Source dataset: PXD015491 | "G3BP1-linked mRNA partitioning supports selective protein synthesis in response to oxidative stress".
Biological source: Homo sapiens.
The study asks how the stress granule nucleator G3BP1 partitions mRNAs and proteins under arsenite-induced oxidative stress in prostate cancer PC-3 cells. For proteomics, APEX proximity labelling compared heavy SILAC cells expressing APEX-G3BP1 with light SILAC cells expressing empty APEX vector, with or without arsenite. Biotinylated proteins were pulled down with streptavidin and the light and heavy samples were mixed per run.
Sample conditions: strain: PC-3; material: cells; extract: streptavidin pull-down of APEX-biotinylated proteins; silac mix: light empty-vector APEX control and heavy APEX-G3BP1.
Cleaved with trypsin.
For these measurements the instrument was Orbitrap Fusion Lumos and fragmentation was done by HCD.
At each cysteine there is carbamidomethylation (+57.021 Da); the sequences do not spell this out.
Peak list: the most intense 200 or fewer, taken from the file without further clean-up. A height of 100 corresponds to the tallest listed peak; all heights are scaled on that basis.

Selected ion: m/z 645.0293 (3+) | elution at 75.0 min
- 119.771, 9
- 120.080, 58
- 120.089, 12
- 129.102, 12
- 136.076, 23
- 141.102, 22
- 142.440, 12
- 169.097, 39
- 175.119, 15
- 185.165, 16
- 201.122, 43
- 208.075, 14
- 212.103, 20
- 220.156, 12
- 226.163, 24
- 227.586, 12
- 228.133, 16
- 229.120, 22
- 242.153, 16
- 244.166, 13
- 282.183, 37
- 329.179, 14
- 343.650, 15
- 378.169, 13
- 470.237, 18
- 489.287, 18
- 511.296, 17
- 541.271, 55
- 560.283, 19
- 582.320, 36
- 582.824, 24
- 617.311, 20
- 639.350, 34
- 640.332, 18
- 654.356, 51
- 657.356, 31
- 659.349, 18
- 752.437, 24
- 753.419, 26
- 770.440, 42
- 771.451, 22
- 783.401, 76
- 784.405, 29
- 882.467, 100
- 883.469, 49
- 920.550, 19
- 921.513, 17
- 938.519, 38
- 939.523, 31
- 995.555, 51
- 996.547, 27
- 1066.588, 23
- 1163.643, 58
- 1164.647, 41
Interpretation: QLSQSLLPAIVELAEDAK(+8.01) - very strong
Molecular formula: C79[13C]6H145N19[15N]2O29 | Error: +0.1 ppm
Fragment ions: 141.102 internal PA-CO | 169.097 internal PA | 201.122 internal LS | 226.163 y_2 | 229.120 internal VE | 242.153 b_2 | 282.183 internal LPA | 329.179 b_3 | 470.237 y_4 | 541.271 y_5 | 582.320 y_11++ | 582.824 y_11++ iso1 | 639.350 precursor-NH3+++ | 640.332 b_6-NH3 | 654.356 y_6 | 657.356 b_6 | 752.437 b_7-H2O | 753.419 b_7-NH3 | 770.440 b_7 | 783.401 y_7 | 784.405 y_7 iso1 | 882.467 y_8 | 883.469 y_8 iso1 | 921.513 b_9-NH3 | 938.519 b_9 | 939.523 b_9 iso1 | 995.555 y_9 | 1066.588 y_10 | 1163.643 y_11 | 1164.647 y_11 iso1